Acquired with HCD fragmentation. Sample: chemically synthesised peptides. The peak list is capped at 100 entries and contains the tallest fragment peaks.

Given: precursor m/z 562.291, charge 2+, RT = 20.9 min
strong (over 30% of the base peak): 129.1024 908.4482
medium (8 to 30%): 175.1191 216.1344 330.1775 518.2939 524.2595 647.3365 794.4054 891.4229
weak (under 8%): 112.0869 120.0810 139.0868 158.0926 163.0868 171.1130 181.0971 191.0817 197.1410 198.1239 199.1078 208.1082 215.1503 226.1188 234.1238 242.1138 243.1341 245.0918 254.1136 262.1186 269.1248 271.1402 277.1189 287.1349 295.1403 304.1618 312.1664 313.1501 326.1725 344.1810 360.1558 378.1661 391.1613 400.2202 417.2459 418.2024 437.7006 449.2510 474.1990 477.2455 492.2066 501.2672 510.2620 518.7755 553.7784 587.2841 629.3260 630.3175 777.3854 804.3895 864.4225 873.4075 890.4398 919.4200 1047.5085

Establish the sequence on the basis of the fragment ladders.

With a charge of 2+, the precursor at m/z 562.291 amounts to 1122.567 Da as a neutral molecule.

Beginning at water plus a proton (19.018), read the y ions from the C-terminus:
y1 175.1191: +156.1013 = R
y2 304.1618: +129.0427 = E
y3 417.2459: +113.0841 = L/I
y4 518.2939: +101.0480 = T
y5 647.3365: +129.0426 = E
y6 794.4054: +147.0689 = F
y7 908.4482: +114.0428 = N
End of the y ladder to MH+: 215.13 = perhaps K + S (order unknown)

The b ions, taken from the N-terminus, build up from a proton (1.007):
b2 216.1344: +215.1271 = perhaps K + S (order unknown)
b3 330.1775: +114.0431 = N
b4 477.2455: +147.0680 = F

Sequence with mass gaps: {215.1271}NFETLER. Each L may be isoleucine.

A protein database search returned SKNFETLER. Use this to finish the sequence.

Gap 215.1271 -> SK (215.127)
The peptide's calculated mass is 1122.567 Da.

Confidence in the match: firm
Fragment assignments:
* 112.09 = immonium R-17
* 120.08 = immonium F
* 158.09 = y1-17
* 175.12 = y1
* 198.12 = b2-18
* 199.11 = b2-17
* 216.13 = b2
* 234.12 = internal-NF-28
* 243.13 = internal-LE
* 262.12 = internal-NF
* 277.12 = internal-FE
* 287.13 = y2-17
* 304.16 = y2
* 312.17 = b3-18
* 313.15 = b3-17
* 326.17 = internal-ETL-18
* 330.18 = b3
* 344.18 = internal-ETL
* 360.16 = internal-FET-18
* 378.17 = internal-FET
* 391.16 = internal-NFE
* 400.22 = y3-17
* 417.25 = y3
* 449.25 = a4
* 477.25 = b4
* 492.21 = internal-NFET
* 501.27 = y4-17
* 510.26 = y8-17^2
* 518.29 = y4
* 518.78 = y8^2
* 553.78 = parent-17^2
* 629.33 = y5-18
* 647.34 = y5
* 777.39 = y6-17
* 794.41 = y6
* 890.44 = y7-18
* 891.42 = y7-17
* 908.45 = y7